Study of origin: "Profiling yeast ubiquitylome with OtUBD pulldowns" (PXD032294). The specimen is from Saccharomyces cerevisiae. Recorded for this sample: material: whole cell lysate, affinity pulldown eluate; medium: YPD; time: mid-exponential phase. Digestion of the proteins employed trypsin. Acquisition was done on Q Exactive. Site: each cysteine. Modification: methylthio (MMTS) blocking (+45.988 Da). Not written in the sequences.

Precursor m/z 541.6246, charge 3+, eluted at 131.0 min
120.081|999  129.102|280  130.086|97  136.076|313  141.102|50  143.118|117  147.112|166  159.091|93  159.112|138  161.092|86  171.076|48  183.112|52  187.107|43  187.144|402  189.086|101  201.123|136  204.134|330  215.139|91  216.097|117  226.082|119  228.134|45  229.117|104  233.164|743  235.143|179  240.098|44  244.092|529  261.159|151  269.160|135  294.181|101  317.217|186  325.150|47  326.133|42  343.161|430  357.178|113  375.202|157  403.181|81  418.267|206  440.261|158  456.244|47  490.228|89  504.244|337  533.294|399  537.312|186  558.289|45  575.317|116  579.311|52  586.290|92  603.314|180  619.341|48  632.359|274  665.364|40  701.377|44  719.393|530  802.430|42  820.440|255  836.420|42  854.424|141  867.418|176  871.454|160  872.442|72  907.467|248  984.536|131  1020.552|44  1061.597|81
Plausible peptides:
#1 FINEVLSTSVDTLGK (0.99)
Modifications: none; Theoretical neutral mass: 1621.8563 Da; Precursor mass error: -2.7 ppm; Intensity explained: 77%; Bond coverage: 13 of 14; Taxon: Saccharomyces cerevisiae; Measured neutral mass: 1621.852 Da
Fragment annotation:
mz,ion
120.081,imm. F
129.102,y1-H2O+
130.086,y1-NH3+
147.112,y1+
159.112,y3++
161.092,ST-CO internal
171.076,ST-H2O internal
187.107,y2-NH3+
187.144,TL-CO internal
189.086,ST internal
201.123,y4-NH3++
204.134,y2+
215.139,TL internal
216.097,NE-CO internal
226.082,NE-H2O internal
228.134,IN internal
229.117,EV internal
233.164,a2+
244.092,NE internal
261.159,b2+
317.217,y3+
325.150,NEV-H2O internal
343.161,NEV internal
357.178,INE internal
375.202,b3+
403.181,TSVD internal
418.267,y4+
456.244,INEV internal
504.244,b4+
533.294,y5+
575.317,a5+
586.290,b5-NH3+
603.314,b5+
632.359,y6+
701.377,y7-H2O+
719.393,y7+
802.430,y8-H2O+
820.440,y8+
907.467,y9+
1020.552,y10+